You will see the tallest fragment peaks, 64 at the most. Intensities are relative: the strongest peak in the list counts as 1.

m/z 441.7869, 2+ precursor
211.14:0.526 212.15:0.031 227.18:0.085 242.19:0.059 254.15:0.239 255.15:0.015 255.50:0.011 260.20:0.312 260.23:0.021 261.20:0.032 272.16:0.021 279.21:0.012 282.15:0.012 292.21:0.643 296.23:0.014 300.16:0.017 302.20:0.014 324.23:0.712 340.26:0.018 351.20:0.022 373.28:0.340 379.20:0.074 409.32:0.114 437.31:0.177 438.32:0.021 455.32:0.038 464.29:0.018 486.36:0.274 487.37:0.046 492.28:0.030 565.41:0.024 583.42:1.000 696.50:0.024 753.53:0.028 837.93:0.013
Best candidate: EGIPLLLK
Probability: 99%
Calculated monoisotopic mass: 881.5586 Da | Explained intensity: 73% | Bond coverage: 6 of 7 | Order not fixed by the main ion series: L7-K8
Assigned peaks:
ion	m/z
y2	260.20
y3	373.28
y4	486.36
y5	583.42
y5^2	292.21
y6	696.50
y7	753.53
b3	300.16
b3-H2O	282.15
b4-H2O	379.20
b5-H2O	492.28
a3	272.16
int. IPL	324.23
int. LLL	340.26
int. IPLL	437.31

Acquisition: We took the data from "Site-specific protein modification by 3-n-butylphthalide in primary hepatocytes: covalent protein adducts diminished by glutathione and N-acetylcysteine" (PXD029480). Derived from Rattus norvegicus. Proteolysis was carried out with trypsin. Spectra were acquired on Q Exactive HF-X.